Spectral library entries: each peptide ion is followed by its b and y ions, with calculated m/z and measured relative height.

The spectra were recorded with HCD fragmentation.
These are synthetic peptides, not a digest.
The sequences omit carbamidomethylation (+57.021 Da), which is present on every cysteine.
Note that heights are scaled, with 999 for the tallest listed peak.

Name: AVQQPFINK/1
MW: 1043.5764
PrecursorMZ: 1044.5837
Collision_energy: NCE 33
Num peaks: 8
171.113 176 b2
261.156 286 y2
299.171 409 b3
374.240 197 y3
427.230 125 b4
521.308 135 y4
618.361 999 y5
671.351 112 b6

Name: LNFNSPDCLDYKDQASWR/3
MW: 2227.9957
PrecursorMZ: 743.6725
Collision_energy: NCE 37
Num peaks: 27
175.119 379 y1
228.134 999 b2
361.198 143 y2
375.203 80 b3
445.728 104 y7++
448.230 270 y3
519.267 271 y4
527.259 148 y8++
576.278 29 b5
584.773 50 y9++
641.315 69 y10++
647.326 869 y5
721.330 313 y11++
762.353 845 y6
778.844 155 y12++
788.357 23 b7
827.370 478 y13++
870.886 204 y14++
890.448 464 y7
927.907 36 y15++
1053.511 610 y8
1168.538 594 y9
1281.622 222 y10
1441.653 131 y11
1556.680 98 y12
1653.733 94 y13
1740.765 18 y14

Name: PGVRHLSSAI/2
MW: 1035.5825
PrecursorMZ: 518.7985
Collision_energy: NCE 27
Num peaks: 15
132.102 190 y1
155.081 70 b2
203.139 145 y2
290.171 70 y3
330.701 160 b6++
374.217 418 b7++
410.251 91 b4
417.733 718 b8++
453.251 999 b9++
547.310 204 b5
660.394 395 b6
747.426 144 b7
834.458 117 b8
905.495 206 b9
939.537 108 y9

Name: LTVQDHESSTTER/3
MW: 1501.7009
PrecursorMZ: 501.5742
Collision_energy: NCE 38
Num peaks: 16
175.119 999 y1
215.139 291 b2
297.148 83 y5++
405.209 137 y3
473.715 532 y8++
506.257 115 y4
531.228 203 y9++
593.289 255 y5
595.258 283 y10++
644.792 460 y11++
680.321 855 y6
695.316 308 y12++
809.364 696 y7
946.422 295 y8
1061.449 402 y9
1189.508 129 y10

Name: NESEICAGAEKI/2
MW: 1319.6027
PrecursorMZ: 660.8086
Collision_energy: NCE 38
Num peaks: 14
132.102 57 y1
244.093 999 b2
260.197 587 y2
331.125 127 b3
389.239 212 y3
460.167 113 b4
460.277 175 y4
517.298 397 y5
573.251 67 b5
588.335 352 y6
748.366 672 y7
861.450 257 y8
990.492 155 y9
1077.525 409 y10

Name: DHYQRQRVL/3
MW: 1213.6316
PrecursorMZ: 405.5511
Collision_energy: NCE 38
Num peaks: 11
132.102 97 y1
231.170 27 y2
253.093 819 b2
336.219 36 y5++
387.271 82 y3
400.248 204 y6++
416.156 80 b3
481.780 999 y7++
492.742 19 b7++
515.330 173 y4
550.310 53 y8++

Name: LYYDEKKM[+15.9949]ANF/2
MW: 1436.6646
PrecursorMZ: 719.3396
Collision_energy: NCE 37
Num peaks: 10
166.086 296 y1
277.155 999 b2
280.129 240 y2
499.734 143 y8++
581.266 124 y9++
626.297 297 y5
754.392 95 y6
883.434 171 y7
998.461 299 y8
1161.525 194 y9

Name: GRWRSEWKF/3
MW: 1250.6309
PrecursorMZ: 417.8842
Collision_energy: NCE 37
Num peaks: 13
166.086 999 y1
214.130 85 b2
278.659 125 b4++
294.181 24 y2
305.155 16 y4++
322.175 86 b5++
386.696 699 b6++
400.209 30 b3
479.736 117 b7++
543.783 225 b8++
643.342 22 b5
772.385 24 b6
958.464 18 b7

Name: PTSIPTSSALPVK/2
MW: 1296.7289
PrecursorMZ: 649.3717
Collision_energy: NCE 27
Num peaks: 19
147.113 21 y1
199.108 105 b2
286.140 162 b3
343.234 115 y3
399.224 196 b4
450.263 57 y9++
456.318 9 y4
496.277 5 b5
506.806 6 y10++
614.387 9 y6
701.419 17 y7
802.467 25 y8
842.425 7 b9
899.520 999 y9
955.509 23 b10
1012.604 38 y10
1099.636 163 y11
1151.631 6 b12
1200.683 58 y12

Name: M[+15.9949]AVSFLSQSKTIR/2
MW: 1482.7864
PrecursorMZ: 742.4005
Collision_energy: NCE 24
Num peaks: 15
175.119 103 y1
219.080 213 b2
318.148 521 b3
389.251 161 y3
552.249 106 b5
583.830 159 y10++
604.378 155 y5
633.364 424 y11++
665.333 139 b6
732.436 105 y6
819.468 652 y7
932.552 531 y8
1079.621 327 y9
1166.653 999 y10
1265.721 114 y11